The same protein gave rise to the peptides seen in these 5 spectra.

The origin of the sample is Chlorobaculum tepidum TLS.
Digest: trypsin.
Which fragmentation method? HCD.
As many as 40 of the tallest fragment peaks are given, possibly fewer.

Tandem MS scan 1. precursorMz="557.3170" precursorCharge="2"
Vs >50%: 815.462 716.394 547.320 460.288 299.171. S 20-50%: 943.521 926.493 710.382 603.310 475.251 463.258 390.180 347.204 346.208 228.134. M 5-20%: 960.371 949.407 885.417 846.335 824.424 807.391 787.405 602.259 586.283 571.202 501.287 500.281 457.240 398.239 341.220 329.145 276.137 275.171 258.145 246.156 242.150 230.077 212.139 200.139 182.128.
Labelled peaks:
m/z 275.171: y2 +QK
m/z 346.208: y3 +A
m/z 475.251: y4 +E
m/z 603.310: y5 +Q
m/z 716.394: y6 +I
m/z 815.462: y7 +V
m/z 943.521: y8 +Q
m/z 299.171: b3 +AVQ
m/z 398.239: b4 +V
m/z 258.145: y2-NH3
m/z 457.240: y4-H2O
m/z 586.283: y5-NH3
m/z 926.493: y8-NH3
m/z 463.258: y8-H2O^2
m/z 200.139: internal VQ-CO
m/z 228.134: internal VQ
m/z 242.150: internal IQ
m/z 329.145: internal QEA
m/z 341.220: internal QVI
Proposed sequence: AVQVIQEAQK (confidence 0.99)
Probably co-isolated: M[+15.9949]KNPDEDNYSITAR/3 at m/z 557.25, with y2 246.156, b2 276.137, y3 347.204, b3 390.180, y4 460.288, y5 547.320, b5 602.259, y6 710.382, y7 824.424, b7 846.335, b8 960.371

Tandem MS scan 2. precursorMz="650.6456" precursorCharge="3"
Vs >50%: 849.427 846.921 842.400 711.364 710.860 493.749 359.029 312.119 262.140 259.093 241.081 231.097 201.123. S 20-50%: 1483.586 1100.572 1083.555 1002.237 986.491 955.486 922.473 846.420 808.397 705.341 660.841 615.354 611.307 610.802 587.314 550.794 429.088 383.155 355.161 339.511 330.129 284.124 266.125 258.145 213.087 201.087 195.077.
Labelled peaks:
m/z 705.341: y6
m/z 842.400: y7 +H
m/z 955.486: y8 +I
m/z 610.802: y10^2 +HQ
m/z 710.860: y12^2 +TV
m/z 846.420: y15^2 +AAE
m/z 259.093: b2 +EE
m/z 330.129: b3 +A
m/z 258.145: y2-NH3
m/z 241.081: b2-H2O
m/z 312.119: b3-H2O
m/z 383.155: b4-H2O
m/z 231.097: a2
m/z 611.307: y10^2 M+1
m/z 711.364: y12^2 M+1
Proposed sequence: EEAAETVHQIHEEATQK (confidence 0.99)

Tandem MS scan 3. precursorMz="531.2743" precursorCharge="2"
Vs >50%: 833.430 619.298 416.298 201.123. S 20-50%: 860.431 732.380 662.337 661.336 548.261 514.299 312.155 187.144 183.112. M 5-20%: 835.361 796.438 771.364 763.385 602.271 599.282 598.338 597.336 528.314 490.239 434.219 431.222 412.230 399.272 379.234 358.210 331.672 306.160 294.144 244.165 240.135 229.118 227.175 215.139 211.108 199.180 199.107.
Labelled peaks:
m/z 306.160: y2 +MR
m/z 434.219: y3 +Q
m/z 548.261: y4 +N
m/z 619.298: y5 +A
m/z 732.380: y6 +L
m/z 833.430: y7 +T
m/z 229.118: b2 +EV
m/z 602.271: y5-NH3
m/z 211.108: b2-H2O
m/z 312.155: b3-H2O
m/z 201.123: a2
m/z 187.144: internal TL-CO
m/z 215.139: internal TL
Proposed sequence: EVTLANQMR (confidence 0.99)

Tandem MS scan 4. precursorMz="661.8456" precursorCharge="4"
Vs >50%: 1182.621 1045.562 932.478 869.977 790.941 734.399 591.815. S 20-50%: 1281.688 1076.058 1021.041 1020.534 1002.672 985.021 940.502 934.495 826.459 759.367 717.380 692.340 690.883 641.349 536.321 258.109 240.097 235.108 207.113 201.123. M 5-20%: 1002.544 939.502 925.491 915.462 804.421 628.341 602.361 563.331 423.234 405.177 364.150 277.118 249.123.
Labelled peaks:
m/z 602.361: y5
m/z 804.421: y7 +SD
m/z 932.478: y8 +Q
m/z 1045.562: y9 +I
m/z 1182.621: y10 +H
m/z 591.815: y10^2
m/z 1281.688: y11 +V
m/z 641.349: y11^2
m/z 690.883: y12^2 +V
m/z 734.399: y13^2 +S
m/z 790.941: y14^2 +L
m/z 826.459: y15^2 +A
m/z 869.977: y16^2 +S
m/z 934.495: y17^2 +E
m/z 985.021: y18^2 +T
m/z 1020.534: y19^2 +A
m/z 201.123: b2 +IS
m/z 925.491: y17-H2O^2
m/z 1076.058: y20-NH3^2
m/z 759.367: b7-H2O
m/z 207.113: internal SF-CO
m/z 235.108: internal SF
m/z 240.097: internal EQ-H2O
m/z 249.123: internal FE-CO
m/z 258.109: internal EQ
m/z 277.118: internal FE
m/z 364.150: internal SFE
m/z 405.177: internal FEQ
m/z 423.234: internal SVVH
m/z 1021.041: y19^2 M+1
Proposed sequence: ISFEQATESALSVVHIQSDELKGR (confidence 0.99)

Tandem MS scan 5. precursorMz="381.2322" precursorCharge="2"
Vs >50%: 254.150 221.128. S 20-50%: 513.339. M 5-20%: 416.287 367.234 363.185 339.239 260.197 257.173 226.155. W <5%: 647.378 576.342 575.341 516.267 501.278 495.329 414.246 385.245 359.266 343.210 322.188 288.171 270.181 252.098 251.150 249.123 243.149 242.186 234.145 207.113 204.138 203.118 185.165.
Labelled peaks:
m/z 260.197: y2 +IK
m/z 359.266: y3 +V
m/z 416.287: y4 +G
m/z 513.339: y5 +P
m/z 257.173: y5^2
m/z 249.123: b2 +TF
m/z 242.186: y2-H2O
m/z 221.128: a2
m/z 254.150: internal PGV
m/z 270.181: internal GVI
m/z 367.234: internal PGVI
Proposed sequence: TFPGVIK (confidence 0.98)

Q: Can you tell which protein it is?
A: Ribonuclease Y (rny, Q8KEF5).

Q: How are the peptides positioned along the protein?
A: AVQVIQEAQK (44-53), EVTLANQMR (99-107), EEAAETVHQIHEEATQK (173-189), ISFEQATESALSVVHIQSDELKGR (205-228), TFPGVIK (458-464).

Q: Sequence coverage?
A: 13% (67 of 524 residues).